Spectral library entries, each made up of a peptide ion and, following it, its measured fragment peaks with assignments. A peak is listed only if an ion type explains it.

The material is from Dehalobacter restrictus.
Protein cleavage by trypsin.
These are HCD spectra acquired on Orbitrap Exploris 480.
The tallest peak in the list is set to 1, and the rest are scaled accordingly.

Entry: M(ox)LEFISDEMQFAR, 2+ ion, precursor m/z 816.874
(120.081,0.073) immonium F
(175.119,0.112) y1
(197.129,0.145) b2-CH4SO
(233.132,0.599) a2
(246.156,0.048) y2
(249.124,0.028) int. EF-CO
(261.127,0.625) b2
(277.119,0.048) int. EF
(326.171,0.144) b3-CH4SO
(372.159,0.036) b3-H2O
(372.192,0.031) int. LEF-H2O
(390.170,0.570) b3
(390.201,0.045) int. LEF
(393.224,0.065) y3
(473.240,0.072) b4-CH4SO
(509.243,0.046) a4
(519.227,0.029) b4-H2O
(521.283,0.058) y4
(537.238,0.149) b4
(652.323,0.132) y5
(763.355,0.027) y6-H2O
(781.366,0.229) y6
(896.393,0.179) y7
(966.406,0.026) y8-NH3
(983.424,1.000) y8
(1096.509,0.514) y9
(1243.577,0.598) y10
(1354.609,0.073) y11-H2O
(1372.620,0.380) y11
(1485.705,0.038) y12
Reliability: 0.99

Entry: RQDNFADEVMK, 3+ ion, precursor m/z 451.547
(112.087,0.051) immonium R-NH3
(120.081,1.000) immonium F
(129.102,0.087) y1-H2O
(130.086,0.070) y1-NH3
(147.113,0.164) y1
(187.071,0.056) int. AD
(217.082,0.042) int. DE-CO
(229.118,0.027) int. EV
(245.077,0.201) int. DE
(260.143,0.039) y2-H2O
(278.154,0.282) y2
(285.167,0.122) b2
(316.114,0.118) int. ADE
(344.145,0.111) int. DEV
(377.222,0.106) y3
(383.168,0.049) b3-NH3
(400.194,0.297) b3
(415.182,0.064) b7-H2O^2
(486.241,0.038) a4
(488.254,0.039) y4-H2O
(497.210,0.069) b4-NH3
(506.264,0.107) y4
(514.237,0.920) b4
(621.291,0.321) y5
(633.310,0.169) a5
(644.279,0.044) b5-NH3
(661.305,0.235) b5
(692.328,0.241) y6
(715.316,0.026) b6-NH3
Reliability: 0.99

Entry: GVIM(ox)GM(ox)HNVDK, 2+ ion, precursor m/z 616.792
(110.071,0.185) immonium H
(129.102,1.000) a2
(130.086,0.180) y1-NH3
(147.113,0.480) y1
(157.097,0.363) b2
(262.140,0.459) y2
(270.182,0.395) b3
(450.206,0.390) y8-CH4SO^2
(475.251,0.190) y4
(482.206,0.280) y8^2
(506.747,0.553) y9-CH4SO^2
(538.745,0.288) y9^2
(584.793,0.270) precursor-CH4SO^2
(612.308,0.266) y5
(752.367,0.405) y7-CH4SO
(816.365,0.537) y7
(872.378,0.084) b8
(899.404,0.538) y8-CH4SO
(963.401,0.236) y8
(1012.484,0.206) y9-CH4SO
(1076.490,0.119) y9
Reliability: 0.99